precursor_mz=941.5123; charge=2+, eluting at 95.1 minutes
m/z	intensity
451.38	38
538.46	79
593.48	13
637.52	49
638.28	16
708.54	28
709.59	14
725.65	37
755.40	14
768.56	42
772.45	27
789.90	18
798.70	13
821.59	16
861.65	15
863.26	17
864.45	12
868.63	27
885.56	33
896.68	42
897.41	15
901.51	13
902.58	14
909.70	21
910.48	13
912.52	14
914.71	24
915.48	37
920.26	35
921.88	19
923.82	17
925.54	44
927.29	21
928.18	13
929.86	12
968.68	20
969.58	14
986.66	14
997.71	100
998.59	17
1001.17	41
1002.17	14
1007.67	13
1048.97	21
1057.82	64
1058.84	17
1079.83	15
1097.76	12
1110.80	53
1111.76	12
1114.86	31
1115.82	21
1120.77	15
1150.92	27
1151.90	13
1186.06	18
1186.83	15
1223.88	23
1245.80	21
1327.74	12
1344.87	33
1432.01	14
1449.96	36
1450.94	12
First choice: FGGGNPELLTQMVSK(tmtpro)
Posterior probability: 99%
PTMs: a TMTpro tag on K15; Mass error: +5.8 ppm; Share of listed intensity explained: 45%; Backbone bonds with an ion: 9 of 14; Protein match: Trifunctional enzyme subunit alpha, mitochondrial (HADHA, P40939); Protein's organism: Homo sapiens; Precursor neutral mass: 1881.010 Da
Annotation:
  451.38 y1 +K(tmtpro)
  538.46 y2 +S
  637.52 y3 +V
  768.56 y4 +M
  896.68 y5 +Q
  997.71 y6 +T
  1110.80 y7 +L
  1223.88 y8 +L
  1449.96 y10 +PE
  725.65 y10^2
  772.45 b8
  885.56 b9 +L
  986.66 b10 +T
  1245.80 b12 +QM
  1344.87 b13 +V
  755.40 b8-NH3
  968.68 b10-H2O
  1327.74 b13-NH3
  998.59 y6 iso1
  1111.76 y7 iso1
  1450.94 y10 iso1

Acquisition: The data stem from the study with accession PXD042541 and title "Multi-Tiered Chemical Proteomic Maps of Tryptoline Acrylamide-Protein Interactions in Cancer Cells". Derived from Homo sapiens. Human cancer cells treated with alkynylated stereoprobes; labelled proteins enriched and analysed by multiplexed chemoproteomic LC-MS/MS on Orbitrap Fusion/Eclipse. Peptides were generated by digestion with trypsin. Precursor fragmentation: CID. Fragments were measured at unit resolution, so match them within 0.5 m/z.